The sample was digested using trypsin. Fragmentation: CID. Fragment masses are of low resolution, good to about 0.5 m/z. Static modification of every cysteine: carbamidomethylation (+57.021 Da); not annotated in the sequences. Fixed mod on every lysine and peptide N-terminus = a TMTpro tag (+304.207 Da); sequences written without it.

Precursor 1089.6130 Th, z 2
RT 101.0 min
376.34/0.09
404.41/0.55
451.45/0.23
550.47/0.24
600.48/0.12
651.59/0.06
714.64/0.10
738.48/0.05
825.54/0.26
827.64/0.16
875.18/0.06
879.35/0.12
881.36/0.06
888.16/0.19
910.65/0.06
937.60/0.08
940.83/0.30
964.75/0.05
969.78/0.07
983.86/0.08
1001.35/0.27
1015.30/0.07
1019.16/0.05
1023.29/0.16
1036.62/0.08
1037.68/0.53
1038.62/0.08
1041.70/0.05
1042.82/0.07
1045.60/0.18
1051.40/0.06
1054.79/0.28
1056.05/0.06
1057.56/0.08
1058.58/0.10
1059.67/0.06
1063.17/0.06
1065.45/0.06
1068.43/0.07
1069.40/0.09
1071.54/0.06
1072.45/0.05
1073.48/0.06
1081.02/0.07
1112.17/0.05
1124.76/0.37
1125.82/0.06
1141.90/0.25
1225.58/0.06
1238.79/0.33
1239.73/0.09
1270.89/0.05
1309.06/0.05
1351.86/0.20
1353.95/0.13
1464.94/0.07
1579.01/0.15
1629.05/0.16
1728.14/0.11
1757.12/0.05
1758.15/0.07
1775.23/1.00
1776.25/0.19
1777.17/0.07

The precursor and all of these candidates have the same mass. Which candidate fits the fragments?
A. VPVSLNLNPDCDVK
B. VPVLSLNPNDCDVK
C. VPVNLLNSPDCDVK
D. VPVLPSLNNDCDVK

Best fit: C
Matched b and y ion counts: 15 for A, 15 for B, 21 for C and 15 for D.

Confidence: secure
Marked peaks:
376.34  a1
404.41  b1
451.45  y1
550.47  y2
600.48  b3
714.64  b4
825.54  y4
827.64  b5
879.35  y13-H2O++
888.16  y13++
940.83  b6
1037.68  y6
1038.62  y6 isotope
1054.79  b7
1124.76  y7
1125.82  y7 isotope
1141.90  b8
1238.79  y8
1239.73  y8 isotope
1351.86  y9
1353.95  b10
1464.94  y10
1579.01  y11
1629.05  b12
1728.14  b13
1757.12  y13-H2O
1758.15  y13-NH3
1775.23  y13
1776.25  y13 isotope